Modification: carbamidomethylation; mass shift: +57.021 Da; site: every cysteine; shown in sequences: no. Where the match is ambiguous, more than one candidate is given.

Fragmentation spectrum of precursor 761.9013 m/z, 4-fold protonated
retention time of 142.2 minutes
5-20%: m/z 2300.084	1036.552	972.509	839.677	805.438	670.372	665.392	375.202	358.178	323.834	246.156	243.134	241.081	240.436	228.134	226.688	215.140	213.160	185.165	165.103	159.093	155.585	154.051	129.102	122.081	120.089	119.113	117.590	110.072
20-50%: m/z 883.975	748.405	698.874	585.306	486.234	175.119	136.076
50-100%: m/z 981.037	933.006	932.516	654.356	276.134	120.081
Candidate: (-17.03)-QVFQVLEEQPPGTLVGTIQTRPGFTYR
Confidence: very likely
PTMs: cyclisation to pyroglutamate on the N-terminus
Matched intensity: 71%
Backbone bonds with an ion: 10 of 26
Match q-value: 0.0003
Organism: Homo sapiens
Neutral mass: 3043.576 Da
Ions assigned:
  120.081 F immonium
  136.076 Y immonium
  175.119 y1
  185.165 VL-CO internal
  213.160 VL internal
  215.140 TL internal
  228.134 QV internal
  243.134 LE internal
  276.134 FQ internal
  358.178 b3
  375.202 VFQ internal
  486.234 b4
  585.306 b5
  654.356 y18^3
  670.372 y11^2
  698.874 y12^2
  748.405 y13^2
  883.975 y16^2
  932.516 y17^2
  972.509 y18-NH3^2
  981.037 y18^2
  1036.552 y19-NH3^2

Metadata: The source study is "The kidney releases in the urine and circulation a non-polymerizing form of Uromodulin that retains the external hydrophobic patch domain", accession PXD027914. Source species: Homo sapiens. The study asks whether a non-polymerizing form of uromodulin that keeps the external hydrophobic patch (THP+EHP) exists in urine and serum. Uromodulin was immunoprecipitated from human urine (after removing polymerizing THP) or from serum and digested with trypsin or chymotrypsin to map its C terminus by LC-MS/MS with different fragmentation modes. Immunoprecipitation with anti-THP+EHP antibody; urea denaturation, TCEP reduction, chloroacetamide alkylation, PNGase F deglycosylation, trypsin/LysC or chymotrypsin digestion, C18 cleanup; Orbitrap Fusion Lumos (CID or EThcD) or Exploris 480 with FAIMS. Experimental condition: material: urine; method: Orbitrap Exploris 480, FAIMS 3 compensation voltages, 180 min gradient. Enzyme used for proteolysis: trypsin. Precursors were fragmented using HCD.